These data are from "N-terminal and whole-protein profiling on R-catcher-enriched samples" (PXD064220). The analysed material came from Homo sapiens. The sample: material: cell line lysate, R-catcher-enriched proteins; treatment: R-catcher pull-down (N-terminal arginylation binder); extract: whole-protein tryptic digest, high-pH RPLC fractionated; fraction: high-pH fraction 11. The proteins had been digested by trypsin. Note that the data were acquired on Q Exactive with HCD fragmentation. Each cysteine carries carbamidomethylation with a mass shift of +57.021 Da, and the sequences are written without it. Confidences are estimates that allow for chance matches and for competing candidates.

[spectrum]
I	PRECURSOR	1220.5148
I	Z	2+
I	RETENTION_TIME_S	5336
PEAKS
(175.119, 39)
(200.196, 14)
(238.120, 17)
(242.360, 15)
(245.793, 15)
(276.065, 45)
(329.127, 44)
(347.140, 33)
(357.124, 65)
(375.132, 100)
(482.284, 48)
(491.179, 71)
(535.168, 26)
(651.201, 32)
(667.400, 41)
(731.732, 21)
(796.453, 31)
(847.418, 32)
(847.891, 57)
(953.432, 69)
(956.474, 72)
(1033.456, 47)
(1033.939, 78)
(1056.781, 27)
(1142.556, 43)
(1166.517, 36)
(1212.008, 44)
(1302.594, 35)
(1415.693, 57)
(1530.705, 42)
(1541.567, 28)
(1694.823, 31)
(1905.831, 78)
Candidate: (fo)-CSVCPDYDLCSVCEGKGLHR
Chance of being right: 55%
Other contenders: CS(fo)VCPDYDLCSVCEGKGLHR, 35%
These differ only in where the modification sits.
Protein match: Sequestosome-1 (SQSTM1, Q13501)
Residues: 142-161
Species: Homo sapiens
Annotation, taking the likeliest candidate:
175.119 → y1
482.284 → y4
667.400 → y6
796.453 → y7
956.474 → y8
1142.556 → y10
1302.594 → y11
1415.693 → y12
1530.705 → y13
1905.831 → y16
953.432 → y16²⁺
1033.456 → y17²⁺
276.065 → b2
375.132 → b3
535.168 → b4
357.124 → b3-H2O
347.140 → a3
1212.008 → precursor-NH3²⁺
491.179 → internal-PDYD